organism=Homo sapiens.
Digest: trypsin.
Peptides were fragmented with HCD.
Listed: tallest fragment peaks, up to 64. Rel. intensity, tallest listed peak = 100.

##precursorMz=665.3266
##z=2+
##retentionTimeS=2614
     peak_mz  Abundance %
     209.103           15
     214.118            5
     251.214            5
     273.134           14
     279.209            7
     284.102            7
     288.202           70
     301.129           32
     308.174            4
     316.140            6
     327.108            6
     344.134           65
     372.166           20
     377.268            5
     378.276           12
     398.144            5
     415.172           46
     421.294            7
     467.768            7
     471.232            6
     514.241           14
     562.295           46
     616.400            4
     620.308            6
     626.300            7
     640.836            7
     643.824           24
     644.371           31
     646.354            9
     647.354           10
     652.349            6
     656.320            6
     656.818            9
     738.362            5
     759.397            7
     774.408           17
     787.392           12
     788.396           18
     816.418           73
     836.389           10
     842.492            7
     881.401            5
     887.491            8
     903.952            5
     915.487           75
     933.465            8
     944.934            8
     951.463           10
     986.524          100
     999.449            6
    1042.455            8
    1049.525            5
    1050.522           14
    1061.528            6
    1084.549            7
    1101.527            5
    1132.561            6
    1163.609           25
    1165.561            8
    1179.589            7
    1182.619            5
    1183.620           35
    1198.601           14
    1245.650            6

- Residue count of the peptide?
  Its length is 11 residues.

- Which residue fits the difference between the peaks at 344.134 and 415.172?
  The gap equals 71.038 and corresponds to alanine (A), which has a residue mass of 71.037.

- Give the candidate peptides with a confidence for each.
  - [+43.0058]-YHAVGDQLDLR - very high

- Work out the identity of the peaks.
  209.103 int(HA); 288.202 y2; 316.140 a2; 344.134 b2; 415.172 b3; 514.241 b4; 562.295 y10²⁺; 644.371 y5; 656.320 prec-H2O²⁺; 656.818 prec-NH3²⁺; 759.397 y6; 816.418 y7; 915.487 y8; 986.524 y9; 1042.455 b9

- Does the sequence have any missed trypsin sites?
  Missed sites: 0.

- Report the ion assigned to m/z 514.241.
  m/z 514.241 corresponds to b4, i.e. the first 4 residues (YHAV), charge 1+.